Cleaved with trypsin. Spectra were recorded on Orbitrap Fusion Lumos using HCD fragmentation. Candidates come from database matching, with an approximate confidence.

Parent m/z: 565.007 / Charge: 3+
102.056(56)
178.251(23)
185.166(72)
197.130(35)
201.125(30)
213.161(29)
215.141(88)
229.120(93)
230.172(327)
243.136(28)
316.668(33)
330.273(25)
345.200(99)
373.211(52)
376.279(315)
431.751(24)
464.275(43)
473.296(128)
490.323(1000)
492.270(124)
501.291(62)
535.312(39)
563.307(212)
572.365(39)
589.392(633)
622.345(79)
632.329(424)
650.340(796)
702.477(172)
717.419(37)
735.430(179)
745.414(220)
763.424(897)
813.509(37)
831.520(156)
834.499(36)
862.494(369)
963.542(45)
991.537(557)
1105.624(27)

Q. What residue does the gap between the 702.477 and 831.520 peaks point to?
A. The observed gap, 129.043, agrees with the residue mass of glutamate (E), 129.043.

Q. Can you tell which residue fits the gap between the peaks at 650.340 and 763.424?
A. gap=113.084; residue=leucine or isoleucine (L/I); residue mass=113.084

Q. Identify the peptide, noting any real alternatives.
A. (tmt)-DFASLVEIVNK(tmt) - 99%

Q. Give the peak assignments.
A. {"376.28": "y1", "490.32": "y2", "589.39": "y3", "702.48": "y4", "831.52": "y5", "345.20": "b1", "492.27": "b2", "563.31": "b3", "650.34": "b4", "763.42": "b5", "862.49": "b6", "991.54": "b7", "473.30": "y2-17", "572.37": "y3-17", "813.51": "y5-18", "632.33": "b4-18", "745.41": "b5-18", "464.28": "a2", "535.31": "a3", "622.35": "a4", "735.43": "a5", "834.50": "a6", "963.54": "a7", "185.17": "int(LV-28)", "201.13": "int(SL)", "213.16": "int(LV)", "215.14": "int(EI-28)", "229.12": "int(VE)", "243.14": "int(EI)", "102.06": "imm(E)", "230.17": "whole tag"}